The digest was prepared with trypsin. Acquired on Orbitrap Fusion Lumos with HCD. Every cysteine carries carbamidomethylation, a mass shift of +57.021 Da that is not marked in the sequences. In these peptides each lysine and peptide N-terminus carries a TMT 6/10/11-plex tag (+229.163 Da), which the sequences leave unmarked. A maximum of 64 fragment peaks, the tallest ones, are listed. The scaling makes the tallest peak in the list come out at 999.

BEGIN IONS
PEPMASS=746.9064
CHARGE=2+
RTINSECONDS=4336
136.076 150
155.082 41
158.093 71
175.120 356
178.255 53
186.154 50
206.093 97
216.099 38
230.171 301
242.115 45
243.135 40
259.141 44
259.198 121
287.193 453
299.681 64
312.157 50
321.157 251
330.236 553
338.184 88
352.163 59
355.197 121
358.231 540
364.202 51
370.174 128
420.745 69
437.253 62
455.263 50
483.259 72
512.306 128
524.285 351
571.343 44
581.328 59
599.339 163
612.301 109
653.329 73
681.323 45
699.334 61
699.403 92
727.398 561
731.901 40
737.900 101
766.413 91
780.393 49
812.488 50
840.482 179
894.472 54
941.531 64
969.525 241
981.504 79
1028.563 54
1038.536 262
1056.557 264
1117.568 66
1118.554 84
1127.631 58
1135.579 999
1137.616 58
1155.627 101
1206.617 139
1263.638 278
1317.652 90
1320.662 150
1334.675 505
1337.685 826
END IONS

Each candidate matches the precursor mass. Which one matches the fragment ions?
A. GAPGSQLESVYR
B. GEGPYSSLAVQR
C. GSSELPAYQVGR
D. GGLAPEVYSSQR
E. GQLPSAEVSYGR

Choice A, GAPGSQLESVYR.

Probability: 99%
Peak labels: immonium Y 136.076, int(PG) 155.082, y1-NH3 158.093, y1 175.120, int(SQ) 216.099, whole tag 230.171, int(PGS) 242.115, int(LE) 243.135, a1 259.198, b1 287.193, y2-NH3 321.157, a2 330.236, y2 338.184, b2 358.231, int(PGSQ) 370.174, y3 437.253, int(PGSQL) 483.259, b4 512.306, y4 524.285, a5 571.343, b5-H2O 581.328, b5 599.339, int(PGSQLE) 612.301, y5 653.329, a6 699.403, b6 727.398, precursor-H2O^2 737.900, y6 766.413, a7 812.488, b7 840.482, y7 894.472, a8 941.531, b8 969.525, y8 981.504, a9 1028.563, y9 1038.536, b9 1056.557, y10-H2O 1117.568, y10-NH3 1118.554, a10 1127.631, y10 1135.579, b10-H2O 1137.616, b10 1155.627, y11 1206.617